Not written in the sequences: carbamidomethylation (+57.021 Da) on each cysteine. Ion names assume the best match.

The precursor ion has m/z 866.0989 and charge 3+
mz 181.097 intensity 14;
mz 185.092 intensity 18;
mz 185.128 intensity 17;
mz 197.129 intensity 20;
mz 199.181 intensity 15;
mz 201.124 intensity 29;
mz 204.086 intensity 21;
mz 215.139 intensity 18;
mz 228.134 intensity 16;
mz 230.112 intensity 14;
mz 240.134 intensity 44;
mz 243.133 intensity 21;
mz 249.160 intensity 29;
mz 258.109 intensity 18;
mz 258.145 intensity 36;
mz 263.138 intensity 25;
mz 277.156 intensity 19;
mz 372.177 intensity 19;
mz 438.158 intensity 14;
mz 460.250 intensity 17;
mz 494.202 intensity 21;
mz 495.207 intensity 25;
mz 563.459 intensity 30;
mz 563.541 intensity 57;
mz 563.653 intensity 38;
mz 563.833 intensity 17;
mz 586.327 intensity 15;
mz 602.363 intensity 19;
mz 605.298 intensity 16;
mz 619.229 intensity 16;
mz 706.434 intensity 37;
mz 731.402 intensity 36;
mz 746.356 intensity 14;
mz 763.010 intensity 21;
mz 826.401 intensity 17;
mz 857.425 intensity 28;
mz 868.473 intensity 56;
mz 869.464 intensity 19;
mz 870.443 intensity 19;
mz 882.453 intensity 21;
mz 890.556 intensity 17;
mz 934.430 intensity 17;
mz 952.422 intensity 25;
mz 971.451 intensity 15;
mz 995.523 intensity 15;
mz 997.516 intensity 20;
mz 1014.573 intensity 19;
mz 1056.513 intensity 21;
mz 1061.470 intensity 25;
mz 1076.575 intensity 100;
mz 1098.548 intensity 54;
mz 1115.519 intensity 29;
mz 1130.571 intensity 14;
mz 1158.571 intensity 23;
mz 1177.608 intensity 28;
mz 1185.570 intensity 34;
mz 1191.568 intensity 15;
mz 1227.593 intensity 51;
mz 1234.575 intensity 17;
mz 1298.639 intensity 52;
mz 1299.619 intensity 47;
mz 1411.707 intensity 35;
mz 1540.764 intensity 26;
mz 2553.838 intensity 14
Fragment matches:
| m/z | ion |
|---|---|
| 185.092 | b3-H2O²⁺ |
| 240.134 | b2-H2O |
| 258.145 | b2 |
| 372.177 | internal EEL |
| 602.363 | y5 |
| 605.298 | y10-H2O²⁺ |
| 731.402 | y6 |
| 826.401 | y14-NH3²⁺ |
| 857.425 | b7 |
| 868.473 | y7 |
| 870.443 | y15²⁺ |
| 997.516 | y8 |
| 1056.513 | b9 |
| 1098.548 | y9 |
| 1185.570 | b10 |
| 1227.593 | y10 |
| 1234.575 | y21²⁺ |
| 1298.639 | b11 |
| 1411.707 | y12 |
| 1540.764 | y13 |
Best match: KEELEEVAQELAETEHENTVLR
ID confidence: 0.99
Chemical formula: C109H178N30O43
Theoretical neutral mass: 2595.2664 Da
Cleavages seen: 12 of 21
Protein's organism: Ovis aries
Neutral mass: 2595.275 Da
Order not shown by the fragments: E3-V7, A8-Q9, N18-R22

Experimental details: Organism(s): Ovis aries. Experimental condition: strain: hair sheep. The protease here was trypsin. Data acquired on Q Exactive Plus.